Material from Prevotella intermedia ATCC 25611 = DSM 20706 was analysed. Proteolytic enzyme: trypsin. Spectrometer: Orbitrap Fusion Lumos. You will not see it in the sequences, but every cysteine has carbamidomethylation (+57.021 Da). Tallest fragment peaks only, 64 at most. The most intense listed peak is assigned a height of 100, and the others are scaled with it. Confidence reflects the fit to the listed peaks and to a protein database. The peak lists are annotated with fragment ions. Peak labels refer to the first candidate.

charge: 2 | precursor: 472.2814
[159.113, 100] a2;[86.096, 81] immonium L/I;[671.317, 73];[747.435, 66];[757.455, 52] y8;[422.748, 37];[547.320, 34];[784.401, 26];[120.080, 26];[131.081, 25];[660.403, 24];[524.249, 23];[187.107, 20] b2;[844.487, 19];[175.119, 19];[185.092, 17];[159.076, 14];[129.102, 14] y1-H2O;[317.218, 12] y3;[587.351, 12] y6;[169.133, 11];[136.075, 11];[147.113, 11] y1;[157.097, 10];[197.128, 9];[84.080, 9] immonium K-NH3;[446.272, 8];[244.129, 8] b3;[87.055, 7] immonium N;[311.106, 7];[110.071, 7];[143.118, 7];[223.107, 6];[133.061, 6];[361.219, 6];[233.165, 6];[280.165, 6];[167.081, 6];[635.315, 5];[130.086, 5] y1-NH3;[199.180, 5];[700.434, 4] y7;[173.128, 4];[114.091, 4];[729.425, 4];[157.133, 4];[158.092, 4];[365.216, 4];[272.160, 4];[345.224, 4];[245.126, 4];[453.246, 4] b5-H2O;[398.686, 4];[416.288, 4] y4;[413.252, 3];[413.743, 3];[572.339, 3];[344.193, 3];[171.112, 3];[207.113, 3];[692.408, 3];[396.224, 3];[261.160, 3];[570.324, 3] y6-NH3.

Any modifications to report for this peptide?
No modification to report.

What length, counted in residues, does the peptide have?
Residues: 10.

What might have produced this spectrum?
SVGLNGVGIK, confident

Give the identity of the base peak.
Identity of m/z 159.113: a2 - the first 2 residues (SV), charge 1+, minus CO.

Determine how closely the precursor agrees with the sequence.
Error -1.7 ppm vs. calculated m/z 472.2822.

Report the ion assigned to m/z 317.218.
At m/z 317.218: y3, corresponding to the last 3 residues (GIK), charge 1+.

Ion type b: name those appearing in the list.
b2 and b3.